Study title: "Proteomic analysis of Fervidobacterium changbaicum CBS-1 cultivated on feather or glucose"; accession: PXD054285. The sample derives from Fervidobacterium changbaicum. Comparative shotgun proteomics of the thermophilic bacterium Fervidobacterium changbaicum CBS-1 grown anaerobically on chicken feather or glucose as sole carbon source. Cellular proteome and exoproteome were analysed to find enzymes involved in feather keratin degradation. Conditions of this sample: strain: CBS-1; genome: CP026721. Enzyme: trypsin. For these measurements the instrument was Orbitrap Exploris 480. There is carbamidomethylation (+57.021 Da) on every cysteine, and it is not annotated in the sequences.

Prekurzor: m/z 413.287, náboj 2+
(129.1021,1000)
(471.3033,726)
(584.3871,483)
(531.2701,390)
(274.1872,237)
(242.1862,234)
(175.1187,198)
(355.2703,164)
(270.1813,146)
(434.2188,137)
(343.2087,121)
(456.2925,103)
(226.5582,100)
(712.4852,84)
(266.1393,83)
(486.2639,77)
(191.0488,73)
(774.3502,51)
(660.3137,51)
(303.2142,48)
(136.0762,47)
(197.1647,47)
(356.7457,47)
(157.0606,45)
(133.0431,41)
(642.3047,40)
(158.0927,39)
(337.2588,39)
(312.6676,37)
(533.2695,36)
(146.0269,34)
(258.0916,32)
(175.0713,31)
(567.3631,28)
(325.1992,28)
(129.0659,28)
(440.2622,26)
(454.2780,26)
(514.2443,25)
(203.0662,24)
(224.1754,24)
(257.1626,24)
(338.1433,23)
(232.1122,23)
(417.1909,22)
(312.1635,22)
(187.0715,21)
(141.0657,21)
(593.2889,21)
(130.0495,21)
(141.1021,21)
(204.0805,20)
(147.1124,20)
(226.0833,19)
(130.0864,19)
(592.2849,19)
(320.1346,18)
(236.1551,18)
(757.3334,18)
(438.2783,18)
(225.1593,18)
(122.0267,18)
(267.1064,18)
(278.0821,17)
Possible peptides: {"IKIPARK": "95%"}
Monoisotopic mass: 824.5596 Da | Explained intensity: 53% | From protein: HU family DNA-binding protein (CBS1_08035, A0ABX5QTF4)
What each peak is:
(129.1021,1000) "y1-H2O"
(471.3033,726) "y4"
(584.3871,483) "y5"
(531.2701,390) "unknown"
(274.1872,237) "unknown"
(242.1862,234) "b2"
(175.1187,198) "unknown"
(355.2703,164) "b3"
(270.1813,146) "unknown"
(434.2188,137) "unknown"
(343.2087,121) "unknown"
(456.2925,103) "unknown"
(226.5582,100) "unknown"
(712.4852,84) "y6"
(266.1393,83) "unknown"
(486.2639,77) "unknown"
(191.0488,73) "unknown"
(774.3502,51) "unknown"
(660.3137,51) "unknown"
(303.2142,48) "y2"
(136.0762,47) "unknown"
(197.1647,47) "unknown"
(356.7457,47) "y6++"
(157.0606,45) "unknown"
(133.0431,41) "unknown"
(642.3047,40) "unknown"
(158.0927,39) "unknown"
(337.2588,39) "b3-H2O"
(312.6676,37) "unknown"
(533.2695,36) "unknown"
(146.0269,34) "unknown"
(258.0916,32) "unknown"
(175.0713,31) "unknown"
(567.3631,28) "y5-NH3"
(325.1992,28) "int PAR"
(129.0659,28) "unknown"
(440.2622,26) "unknown"
(454.2780,26) "y4-NH3"
(514.2443,25) "unknown"
(203.0662,24) "unknown"
(224.1754,24) "b2-H2O"
(257.1626,24) "unknown"
(338.1433,23) "unknown"
(232.1122,23) "unknown"
(417.1909,22) "unknown"
(312.1635,22) "unknown"
(187.0715,21) "unknown"
(141.0657,21) "unknown"
(593.2889,21) "unknown"
(130.0495,21) "unknown"
(141.1021,21) "unknown"
(204.0805,20) "unknown"
(147.1124,20) "y1"
(226.0833,19) "unknown"
(130.0864,19) "y1-NH3"
(592.2849,19) "unknown"
(320.1346,18) "unknown"
(236.1551,18) "y4++"
(757.3334,18) "unknown"
(438.2783,18) "unknown"
(225.1593,18) "b2-NH3"
(122.0267,18) "unknown"
(267.1064,18) "unknown"
(278.0821,17) "unknown"